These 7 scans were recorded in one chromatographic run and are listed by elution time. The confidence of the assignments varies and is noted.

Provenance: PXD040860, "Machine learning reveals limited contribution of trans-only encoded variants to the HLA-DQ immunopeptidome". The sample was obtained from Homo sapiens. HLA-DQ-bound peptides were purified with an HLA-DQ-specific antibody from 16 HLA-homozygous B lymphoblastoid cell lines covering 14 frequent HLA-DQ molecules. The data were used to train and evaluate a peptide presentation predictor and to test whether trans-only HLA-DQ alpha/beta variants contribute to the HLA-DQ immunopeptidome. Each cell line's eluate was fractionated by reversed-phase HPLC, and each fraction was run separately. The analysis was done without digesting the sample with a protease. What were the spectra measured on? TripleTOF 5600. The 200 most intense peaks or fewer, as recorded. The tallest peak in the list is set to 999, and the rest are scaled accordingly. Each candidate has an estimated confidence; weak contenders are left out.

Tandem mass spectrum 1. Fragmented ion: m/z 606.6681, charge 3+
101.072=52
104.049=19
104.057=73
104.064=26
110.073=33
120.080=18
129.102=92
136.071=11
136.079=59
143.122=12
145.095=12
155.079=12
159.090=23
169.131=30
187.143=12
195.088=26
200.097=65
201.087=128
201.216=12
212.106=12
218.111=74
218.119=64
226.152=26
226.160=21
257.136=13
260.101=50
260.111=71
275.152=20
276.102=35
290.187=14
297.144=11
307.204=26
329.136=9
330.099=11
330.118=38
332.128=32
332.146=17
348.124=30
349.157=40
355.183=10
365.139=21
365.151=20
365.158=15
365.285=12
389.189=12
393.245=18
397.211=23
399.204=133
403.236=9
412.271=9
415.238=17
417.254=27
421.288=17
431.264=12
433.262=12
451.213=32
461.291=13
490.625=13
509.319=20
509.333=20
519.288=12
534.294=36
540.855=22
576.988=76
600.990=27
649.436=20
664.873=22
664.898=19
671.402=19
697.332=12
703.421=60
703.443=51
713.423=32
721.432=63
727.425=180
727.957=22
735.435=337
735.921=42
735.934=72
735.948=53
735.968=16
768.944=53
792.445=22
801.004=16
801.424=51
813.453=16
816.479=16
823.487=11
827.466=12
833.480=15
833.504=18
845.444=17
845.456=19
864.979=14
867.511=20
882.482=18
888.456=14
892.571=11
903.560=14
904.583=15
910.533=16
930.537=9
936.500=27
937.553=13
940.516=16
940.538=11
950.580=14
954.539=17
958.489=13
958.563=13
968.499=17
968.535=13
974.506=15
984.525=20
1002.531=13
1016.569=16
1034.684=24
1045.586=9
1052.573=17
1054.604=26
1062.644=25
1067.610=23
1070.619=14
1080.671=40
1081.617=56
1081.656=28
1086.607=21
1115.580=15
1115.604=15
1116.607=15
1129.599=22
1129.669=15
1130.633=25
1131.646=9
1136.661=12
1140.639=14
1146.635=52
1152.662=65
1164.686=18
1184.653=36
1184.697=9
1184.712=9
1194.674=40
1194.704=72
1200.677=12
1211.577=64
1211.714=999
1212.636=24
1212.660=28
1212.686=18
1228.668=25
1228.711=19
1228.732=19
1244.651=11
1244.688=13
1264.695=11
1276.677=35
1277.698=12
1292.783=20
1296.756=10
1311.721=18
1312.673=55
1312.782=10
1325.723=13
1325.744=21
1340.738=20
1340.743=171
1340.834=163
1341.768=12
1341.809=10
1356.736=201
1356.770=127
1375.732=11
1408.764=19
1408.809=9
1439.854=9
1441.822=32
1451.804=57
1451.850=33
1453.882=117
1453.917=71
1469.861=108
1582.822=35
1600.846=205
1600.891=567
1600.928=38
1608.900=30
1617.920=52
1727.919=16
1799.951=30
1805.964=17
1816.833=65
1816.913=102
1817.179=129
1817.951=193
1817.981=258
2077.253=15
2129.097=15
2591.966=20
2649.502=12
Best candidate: KPVSKM(+15.99)RMATPLLMQA
Confidence in the match: uncertain, 60%
Other candidates: KPVSKMRM(+15.99)ATPLLMQA - outside chance, 30%
Ion assignments (top candidate): immonium Q 101.072, y2-NH3 201.087, y2 218.111, b2 226.152, b3-H2O 307.204, y3-NH3 332.128, y3 349.157, b4 412.271, prec-NH3 3+ 600.990, b13 2+ 735.435, b13 2+ isotope 735.934, b13 2+ isotope 735.948, b14-NH3 2+ 792.445, y15-CH4SO 2+ 813.453, y8-NH3 827.466, y15 2+ 845.456, b15 2+ 864.979, b8-CH4SO 910.533, y9-NH3 958.489, b8 974.506, b9 1045.586, b10-NH3 1129.599, b10 1146.635, b12 1356.736, b13-H2O 1451.804, b13 1469.861, b14-H2O 1582.822, b14 1600.891, prec 1817.981

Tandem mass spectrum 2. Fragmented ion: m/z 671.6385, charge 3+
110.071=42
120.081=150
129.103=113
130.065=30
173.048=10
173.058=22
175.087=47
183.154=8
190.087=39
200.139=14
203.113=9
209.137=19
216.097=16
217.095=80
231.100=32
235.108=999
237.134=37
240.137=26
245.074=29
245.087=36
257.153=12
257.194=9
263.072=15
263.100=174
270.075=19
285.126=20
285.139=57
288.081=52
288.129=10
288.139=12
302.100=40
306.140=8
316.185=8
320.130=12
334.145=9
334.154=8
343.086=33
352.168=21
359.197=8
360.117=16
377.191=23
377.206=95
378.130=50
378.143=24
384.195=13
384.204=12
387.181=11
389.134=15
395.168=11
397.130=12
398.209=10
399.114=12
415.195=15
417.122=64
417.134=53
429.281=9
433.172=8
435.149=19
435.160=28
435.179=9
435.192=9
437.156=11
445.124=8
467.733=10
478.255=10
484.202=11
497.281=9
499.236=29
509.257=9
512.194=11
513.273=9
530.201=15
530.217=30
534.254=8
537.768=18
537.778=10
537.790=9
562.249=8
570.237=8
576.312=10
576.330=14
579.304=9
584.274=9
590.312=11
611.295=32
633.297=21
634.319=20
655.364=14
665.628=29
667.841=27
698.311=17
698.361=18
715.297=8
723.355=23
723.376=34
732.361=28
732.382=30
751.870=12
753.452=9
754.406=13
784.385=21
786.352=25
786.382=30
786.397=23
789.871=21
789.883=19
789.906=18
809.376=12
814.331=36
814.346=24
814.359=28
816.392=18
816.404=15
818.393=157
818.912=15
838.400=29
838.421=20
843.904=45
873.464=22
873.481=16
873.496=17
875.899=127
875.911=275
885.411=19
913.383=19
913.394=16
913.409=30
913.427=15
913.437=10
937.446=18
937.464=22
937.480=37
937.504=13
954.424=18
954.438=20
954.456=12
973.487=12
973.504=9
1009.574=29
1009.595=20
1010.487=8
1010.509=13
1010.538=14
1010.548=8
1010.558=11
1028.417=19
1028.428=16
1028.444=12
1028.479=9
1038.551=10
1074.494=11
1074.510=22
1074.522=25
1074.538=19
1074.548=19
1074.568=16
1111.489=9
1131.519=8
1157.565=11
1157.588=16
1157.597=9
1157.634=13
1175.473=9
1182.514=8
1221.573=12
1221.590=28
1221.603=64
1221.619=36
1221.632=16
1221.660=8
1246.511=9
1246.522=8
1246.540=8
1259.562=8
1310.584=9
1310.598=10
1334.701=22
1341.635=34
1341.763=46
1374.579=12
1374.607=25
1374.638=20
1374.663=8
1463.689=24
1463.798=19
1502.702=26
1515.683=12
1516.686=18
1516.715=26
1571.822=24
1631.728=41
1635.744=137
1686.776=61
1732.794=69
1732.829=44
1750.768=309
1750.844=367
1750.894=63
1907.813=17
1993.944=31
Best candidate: DFDGDEIFHVDM(+15.99)AKKET
Confidence in the match: secure, 99%
Mass error: +5.1 ppm
Backbone bonds with an ion: 13 of 16
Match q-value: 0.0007
Ion assignments: immonium H 110.071, immonium F 120.081, int. DG 173.058, int. AK 200.139, int. HV-CO 209.137, y2-H2O 231.100, a2 235.108, int. HV 237.134, int. DE 245.074, b2-H2O 245.087, int. KK 257.194, int. DM(+15.99) 263.072, b2 263.100, int. FH 285.139, int. DGD 288.081, int. GDE 302.100, y3-H2O 359.197, b3-H2O 360.117, y3 377.206, b3 378.130, int. FHV 384.204, int. DGDE 417.122, b4-H2O 417.134, int. VDM(+15.99)A 433.172, b4 435.149, int. IFHV 497.281, int. FHVD 499.236, y9 2+ 537.768, y5 576.330, y10-CH4SO 2+ 579.304, y15 3+ 584.274, y10 2+ 611.295, y16 3+ 633.297, prec-H2O 3+ 665.628, y11 2+ 667.841, y12-H2O 2+ 723.355, y6 723.376, y12 2+ 732.361, y14-CH4SO 2+ 786.382, y13 2+ 789.883, y14-H2O 2+ 809.376, y14 2+ 818.393, y7 838.400, y15-CH4SO 2+ 843.904, y8-CH4SO 873.464, y15 2+ 875.899, y8 937.464, y9-CH4SO 1010.538, y9 1074.522, y10-CH4SO 1157.588, b10 1175.473, y10 1221.590, y11 1334.701, y12 1463.689, y14 1635.744, y15-CH4SO 1686.776, y15-H2O 1732.794, y15 1750.768

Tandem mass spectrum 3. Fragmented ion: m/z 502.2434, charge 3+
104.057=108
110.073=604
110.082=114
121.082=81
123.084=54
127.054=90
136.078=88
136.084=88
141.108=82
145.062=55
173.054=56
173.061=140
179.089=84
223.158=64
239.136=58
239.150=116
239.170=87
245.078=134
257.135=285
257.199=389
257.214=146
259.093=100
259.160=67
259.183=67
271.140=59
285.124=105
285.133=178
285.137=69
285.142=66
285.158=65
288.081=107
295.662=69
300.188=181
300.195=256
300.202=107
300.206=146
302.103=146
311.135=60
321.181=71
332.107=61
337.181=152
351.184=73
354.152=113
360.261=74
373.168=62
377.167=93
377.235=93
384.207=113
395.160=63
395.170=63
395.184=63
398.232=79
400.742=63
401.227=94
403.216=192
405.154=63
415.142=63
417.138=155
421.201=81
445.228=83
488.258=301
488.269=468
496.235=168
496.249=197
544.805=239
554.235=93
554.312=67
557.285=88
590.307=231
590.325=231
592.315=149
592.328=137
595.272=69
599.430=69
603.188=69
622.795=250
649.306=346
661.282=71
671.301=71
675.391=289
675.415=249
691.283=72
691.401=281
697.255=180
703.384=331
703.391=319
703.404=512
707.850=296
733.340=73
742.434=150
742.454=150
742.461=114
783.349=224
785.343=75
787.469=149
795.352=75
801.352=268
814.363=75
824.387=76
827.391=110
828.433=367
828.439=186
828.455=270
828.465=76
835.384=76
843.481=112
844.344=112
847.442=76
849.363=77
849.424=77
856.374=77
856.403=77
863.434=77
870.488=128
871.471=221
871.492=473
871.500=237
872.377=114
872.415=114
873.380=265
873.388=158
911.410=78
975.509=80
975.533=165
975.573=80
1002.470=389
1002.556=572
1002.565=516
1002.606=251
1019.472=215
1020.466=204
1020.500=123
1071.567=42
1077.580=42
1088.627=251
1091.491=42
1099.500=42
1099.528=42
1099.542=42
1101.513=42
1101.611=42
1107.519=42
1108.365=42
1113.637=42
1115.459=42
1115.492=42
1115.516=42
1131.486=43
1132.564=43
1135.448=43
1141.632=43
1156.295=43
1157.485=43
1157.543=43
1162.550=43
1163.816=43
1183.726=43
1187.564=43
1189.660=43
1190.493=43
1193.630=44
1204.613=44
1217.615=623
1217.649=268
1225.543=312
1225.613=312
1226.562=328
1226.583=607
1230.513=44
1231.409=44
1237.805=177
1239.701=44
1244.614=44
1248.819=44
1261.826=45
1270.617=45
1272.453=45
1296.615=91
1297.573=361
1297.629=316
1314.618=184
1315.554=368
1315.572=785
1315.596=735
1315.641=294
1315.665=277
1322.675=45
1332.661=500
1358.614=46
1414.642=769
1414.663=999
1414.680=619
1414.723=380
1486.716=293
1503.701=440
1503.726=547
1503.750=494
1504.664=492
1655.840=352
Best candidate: DGDEIFHVDMAKK
Confidence in the match: secure, 99%
Mass error: +3.7 ppm
Backbone bonds with an ion: 10 of 12
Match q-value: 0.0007
Ion assignments: immonium M 104.057, immonium H 110.073, a2 145.062, b2 173.061, y4 2+ 239.150, y2-H2O 257.199, b3 288.081, y6-H2O 2+ 337.181, b4 417.138, y8 2+ 488.258, prec-H2O 3+ 496.235, y9 2+ 544.805, y5 592.315, b12-NH3 2+ 671.301, y6 691.401, b7 814.363, y7 828.439, y8 975.533, y9-NH3 1071.567, y9 1088.627, y10 1217.649, b11 1230.513, y11-H2O 1314.618, y11-NH3 1315.641, y11 1332.661, b12 1358.614

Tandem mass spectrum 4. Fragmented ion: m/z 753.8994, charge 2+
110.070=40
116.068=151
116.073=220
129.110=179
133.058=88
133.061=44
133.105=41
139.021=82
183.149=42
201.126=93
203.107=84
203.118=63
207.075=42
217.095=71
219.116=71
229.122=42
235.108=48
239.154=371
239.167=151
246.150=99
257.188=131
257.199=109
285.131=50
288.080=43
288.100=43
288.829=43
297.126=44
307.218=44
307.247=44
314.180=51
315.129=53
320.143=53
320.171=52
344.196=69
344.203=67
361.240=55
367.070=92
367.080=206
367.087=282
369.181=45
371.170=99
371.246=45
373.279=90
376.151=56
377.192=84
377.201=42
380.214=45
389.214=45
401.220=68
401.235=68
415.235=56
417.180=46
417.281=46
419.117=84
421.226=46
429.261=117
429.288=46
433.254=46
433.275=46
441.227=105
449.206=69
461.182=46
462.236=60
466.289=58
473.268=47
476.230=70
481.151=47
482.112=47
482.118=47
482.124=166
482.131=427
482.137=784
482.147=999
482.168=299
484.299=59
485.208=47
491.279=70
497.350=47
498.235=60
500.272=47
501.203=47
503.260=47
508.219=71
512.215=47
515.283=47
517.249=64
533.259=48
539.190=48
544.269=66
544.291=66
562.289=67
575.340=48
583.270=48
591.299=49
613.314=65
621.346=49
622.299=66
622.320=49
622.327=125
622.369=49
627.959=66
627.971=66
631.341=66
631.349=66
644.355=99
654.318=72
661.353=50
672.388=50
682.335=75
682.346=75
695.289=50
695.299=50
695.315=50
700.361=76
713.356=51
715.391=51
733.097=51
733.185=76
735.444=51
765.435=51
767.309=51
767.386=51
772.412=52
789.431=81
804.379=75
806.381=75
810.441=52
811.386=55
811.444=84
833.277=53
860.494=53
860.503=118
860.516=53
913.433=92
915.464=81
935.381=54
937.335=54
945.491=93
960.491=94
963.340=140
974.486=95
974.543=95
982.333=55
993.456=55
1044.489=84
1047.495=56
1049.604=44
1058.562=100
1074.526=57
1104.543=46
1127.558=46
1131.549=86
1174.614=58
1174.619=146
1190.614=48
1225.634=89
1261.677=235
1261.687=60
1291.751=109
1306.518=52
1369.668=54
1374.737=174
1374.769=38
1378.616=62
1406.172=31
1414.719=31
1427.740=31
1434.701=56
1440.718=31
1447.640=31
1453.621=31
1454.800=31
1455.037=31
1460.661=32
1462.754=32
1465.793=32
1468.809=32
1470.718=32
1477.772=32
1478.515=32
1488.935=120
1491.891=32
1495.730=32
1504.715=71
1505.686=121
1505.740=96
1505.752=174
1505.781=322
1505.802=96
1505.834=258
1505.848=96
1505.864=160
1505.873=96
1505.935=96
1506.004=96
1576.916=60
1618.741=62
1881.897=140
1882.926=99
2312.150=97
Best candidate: ITFAEKVANAESLN
Confidence in the match: probable, 90%
Mass error: +7.7 ppm
Backbone bonds with an ion: 9 of 13
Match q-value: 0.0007
Ion assignments: y1 133.058, y2-NH3 229.122, y2 246.150, b3-H2O 344.196, b4-H2O 415.235, b4 433.254, y4 462.236, y9 2+ 473.268, y5 533.259, b5-H2O 544.269, b5 562.289, b12-H2O 2+ 622.327, b12 2+ 631.341, b6-H2O 672.388, b7-NH3 772.412, b7 789.431, b8 860.503, y9 945.491, b9 974.543, y10 1074.526, y11-H2O 1127.558, b11 1174.614, b12 1261.677, b13 1374.737

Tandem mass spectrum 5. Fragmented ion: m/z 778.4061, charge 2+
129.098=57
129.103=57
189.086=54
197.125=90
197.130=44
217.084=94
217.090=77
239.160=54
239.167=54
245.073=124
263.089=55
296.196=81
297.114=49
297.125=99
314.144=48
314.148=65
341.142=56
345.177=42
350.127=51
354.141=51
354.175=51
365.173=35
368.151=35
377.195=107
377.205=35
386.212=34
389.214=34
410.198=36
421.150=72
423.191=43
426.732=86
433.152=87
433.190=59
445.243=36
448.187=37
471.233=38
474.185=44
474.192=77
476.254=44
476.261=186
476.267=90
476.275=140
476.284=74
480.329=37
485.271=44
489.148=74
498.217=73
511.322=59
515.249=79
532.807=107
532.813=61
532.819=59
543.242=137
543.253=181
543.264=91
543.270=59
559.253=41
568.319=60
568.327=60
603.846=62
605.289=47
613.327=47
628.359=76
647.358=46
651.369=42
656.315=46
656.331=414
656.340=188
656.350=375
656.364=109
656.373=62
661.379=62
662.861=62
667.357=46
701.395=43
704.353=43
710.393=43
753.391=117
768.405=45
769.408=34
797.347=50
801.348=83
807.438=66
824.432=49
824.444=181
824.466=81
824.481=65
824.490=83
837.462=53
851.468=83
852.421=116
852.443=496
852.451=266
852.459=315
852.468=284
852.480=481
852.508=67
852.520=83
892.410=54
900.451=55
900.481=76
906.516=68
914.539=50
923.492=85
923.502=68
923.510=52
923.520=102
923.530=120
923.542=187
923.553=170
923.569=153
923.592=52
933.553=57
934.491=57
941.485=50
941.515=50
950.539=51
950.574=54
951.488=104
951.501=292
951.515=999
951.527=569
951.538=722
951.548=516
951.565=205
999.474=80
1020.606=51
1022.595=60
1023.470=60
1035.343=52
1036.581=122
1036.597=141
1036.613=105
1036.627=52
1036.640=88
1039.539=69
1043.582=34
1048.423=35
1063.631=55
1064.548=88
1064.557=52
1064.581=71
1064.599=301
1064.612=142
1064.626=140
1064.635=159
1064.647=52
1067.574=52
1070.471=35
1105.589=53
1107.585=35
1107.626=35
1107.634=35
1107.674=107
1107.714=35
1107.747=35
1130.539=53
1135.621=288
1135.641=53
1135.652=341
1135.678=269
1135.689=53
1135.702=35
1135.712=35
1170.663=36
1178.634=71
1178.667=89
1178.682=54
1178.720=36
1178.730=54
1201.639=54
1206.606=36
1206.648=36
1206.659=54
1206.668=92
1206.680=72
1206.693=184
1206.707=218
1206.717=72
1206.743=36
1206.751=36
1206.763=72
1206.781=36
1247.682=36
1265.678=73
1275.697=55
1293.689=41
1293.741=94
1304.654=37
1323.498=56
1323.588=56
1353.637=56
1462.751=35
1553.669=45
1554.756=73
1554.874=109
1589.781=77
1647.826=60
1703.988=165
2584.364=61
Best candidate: RQEEIPVVIAASED
Confidence in the match: secure, 99%
Mass error: +5.6 ppm
Backbone bonds with an ion: 9 of 13
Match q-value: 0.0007
Ion assignments: y2-H2O 245.073, y2 263.089, a3 386.212, y4 421.150, b7 2+ 426.732, y5-H2O 474.192, b8 2+ 476.267, b9 2+ 532.807, b4 543.253, b10 2+ 568.319, b11 2+ 603.846, y6 605.289, b12 2+ 647.358, b5 656.340, y7 704.353, b6 753.391, a7 824.466, b7 852.459, y9 900.481, a8 923.530, b8-NH3 934.491, b8 951.527, a9 1036.613, b9 1064.612, b10 1135.652, a11 1178.682, b11 1206.680, b12-H2O 1275.697

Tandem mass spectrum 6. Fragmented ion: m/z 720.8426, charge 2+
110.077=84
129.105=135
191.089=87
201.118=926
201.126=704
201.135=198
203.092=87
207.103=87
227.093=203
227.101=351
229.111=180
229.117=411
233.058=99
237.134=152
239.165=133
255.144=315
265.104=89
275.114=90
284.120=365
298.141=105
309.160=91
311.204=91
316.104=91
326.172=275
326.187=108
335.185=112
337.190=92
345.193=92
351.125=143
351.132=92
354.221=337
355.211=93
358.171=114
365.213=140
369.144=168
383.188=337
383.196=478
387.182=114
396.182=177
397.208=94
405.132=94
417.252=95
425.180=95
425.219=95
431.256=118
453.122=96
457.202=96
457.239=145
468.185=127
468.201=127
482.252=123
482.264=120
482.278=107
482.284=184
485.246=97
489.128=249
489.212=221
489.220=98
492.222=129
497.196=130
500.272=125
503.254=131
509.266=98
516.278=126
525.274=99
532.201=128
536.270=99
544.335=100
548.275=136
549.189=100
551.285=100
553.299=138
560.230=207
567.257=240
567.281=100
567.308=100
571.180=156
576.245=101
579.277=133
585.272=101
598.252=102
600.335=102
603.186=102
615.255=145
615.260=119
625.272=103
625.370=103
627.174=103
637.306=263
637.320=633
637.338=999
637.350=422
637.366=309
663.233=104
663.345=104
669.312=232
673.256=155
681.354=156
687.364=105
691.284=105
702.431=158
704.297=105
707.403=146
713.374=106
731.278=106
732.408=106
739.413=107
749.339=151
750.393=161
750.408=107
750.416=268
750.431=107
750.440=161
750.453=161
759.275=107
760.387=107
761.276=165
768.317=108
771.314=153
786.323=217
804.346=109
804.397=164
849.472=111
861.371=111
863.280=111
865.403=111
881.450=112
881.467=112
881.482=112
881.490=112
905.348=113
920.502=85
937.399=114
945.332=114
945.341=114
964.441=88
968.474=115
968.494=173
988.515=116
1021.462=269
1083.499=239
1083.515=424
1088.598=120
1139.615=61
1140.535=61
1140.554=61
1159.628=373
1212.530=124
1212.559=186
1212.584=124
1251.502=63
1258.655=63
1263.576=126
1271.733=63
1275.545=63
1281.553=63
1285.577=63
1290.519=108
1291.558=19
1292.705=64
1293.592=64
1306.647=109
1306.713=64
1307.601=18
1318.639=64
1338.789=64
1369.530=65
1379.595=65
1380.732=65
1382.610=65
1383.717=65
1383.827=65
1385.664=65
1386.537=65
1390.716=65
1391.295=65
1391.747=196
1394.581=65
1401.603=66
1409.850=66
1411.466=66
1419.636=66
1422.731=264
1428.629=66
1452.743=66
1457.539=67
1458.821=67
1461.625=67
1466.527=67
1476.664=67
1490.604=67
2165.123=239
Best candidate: DLEDSMIGPEVVH
Confidence in the match: secure, 99%
Mass error: +7.2 ppm
Backbone bonds with an ion: 11 of 12
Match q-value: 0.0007
Ion assignments: a2 201.126, b2 229.117, y2-H2O 237.134, y2 255.144, int. GPE 284.120, int. PEV 326.172, y3 354.221, b3 358.171, int. GPEV 383.196, int. IGPE 397.208, b5 560.230, y6 637.338, y12 2+ 663.345, b6-H2O 673.256, b6 691.284, y7-H2O 732.408, y7 750.416, b7-H2O 786.323, b7 804.346, b8 861.371, y8 881.450, y9 968.494, y10 1083.515, y11 1212.559, b12 1285.577, y12-H2O 1307.601

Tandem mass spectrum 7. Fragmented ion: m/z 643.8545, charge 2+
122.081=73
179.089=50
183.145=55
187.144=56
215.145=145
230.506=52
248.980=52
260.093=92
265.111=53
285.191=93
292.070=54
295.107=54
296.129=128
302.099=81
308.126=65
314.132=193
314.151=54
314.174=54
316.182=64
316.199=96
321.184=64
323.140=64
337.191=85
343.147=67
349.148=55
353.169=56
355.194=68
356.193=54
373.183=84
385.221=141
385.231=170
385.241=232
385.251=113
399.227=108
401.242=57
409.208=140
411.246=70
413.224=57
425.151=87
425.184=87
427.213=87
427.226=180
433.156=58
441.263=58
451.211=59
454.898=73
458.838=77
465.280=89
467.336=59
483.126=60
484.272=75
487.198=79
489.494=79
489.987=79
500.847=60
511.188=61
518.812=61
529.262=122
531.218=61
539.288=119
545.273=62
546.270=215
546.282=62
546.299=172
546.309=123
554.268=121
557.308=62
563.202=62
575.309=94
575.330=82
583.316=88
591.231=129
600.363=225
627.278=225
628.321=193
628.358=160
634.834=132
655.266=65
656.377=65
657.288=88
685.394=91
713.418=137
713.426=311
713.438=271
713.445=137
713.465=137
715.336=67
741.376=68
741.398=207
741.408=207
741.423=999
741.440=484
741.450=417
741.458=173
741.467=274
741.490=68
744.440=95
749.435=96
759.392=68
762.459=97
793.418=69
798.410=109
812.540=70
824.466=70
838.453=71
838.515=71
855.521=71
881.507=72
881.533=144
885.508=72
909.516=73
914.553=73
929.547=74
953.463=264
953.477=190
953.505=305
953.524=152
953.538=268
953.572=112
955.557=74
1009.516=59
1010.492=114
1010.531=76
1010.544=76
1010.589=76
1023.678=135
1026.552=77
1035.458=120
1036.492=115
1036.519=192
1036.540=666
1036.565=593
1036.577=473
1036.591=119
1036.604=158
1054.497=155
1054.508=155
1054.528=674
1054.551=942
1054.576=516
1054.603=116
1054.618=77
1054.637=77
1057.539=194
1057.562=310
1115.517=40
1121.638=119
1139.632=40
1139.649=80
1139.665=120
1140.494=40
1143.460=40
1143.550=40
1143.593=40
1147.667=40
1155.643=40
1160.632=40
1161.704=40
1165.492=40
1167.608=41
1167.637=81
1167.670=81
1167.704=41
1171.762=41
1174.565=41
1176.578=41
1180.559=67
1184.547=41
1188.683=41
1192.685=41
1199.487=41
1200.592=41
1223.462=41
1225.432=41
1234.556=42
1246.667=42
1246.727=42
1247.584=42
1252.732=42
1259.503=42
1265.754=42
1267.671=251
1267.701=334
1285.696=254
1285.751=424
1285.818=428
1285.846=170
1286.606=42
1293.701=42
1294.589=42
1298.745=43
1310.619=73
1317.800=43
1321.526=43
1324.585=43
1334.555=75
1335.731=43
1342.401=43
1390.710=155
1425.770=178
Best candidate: DSGIRVIPDTLT
Confidence in the match: secure, 99%
Mass error: +5.2 ppm
Backbone bonds with an ion: 9 of 11
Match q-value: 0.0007
Ion assignments: y2-H2O 215.145, b3 260.093, int. PDT-H2O 296.129, int. PDT 314.132, y3-H2O 316.199, b4 373.183, int. IPDT 427.213, b5 529.262, y5 546.270, b11-H2O 2+ 575.309, b6 628.358, prec-H2O 2+ 634.834, a7 713.426, b7 741.423, b8 838.453, y8 914.553, b9 953.505, y9-NH3 1010.589, a10 1026.552, b10-H2O 1036.540, b10 1054.551, a11 1139.649, b11 1167.637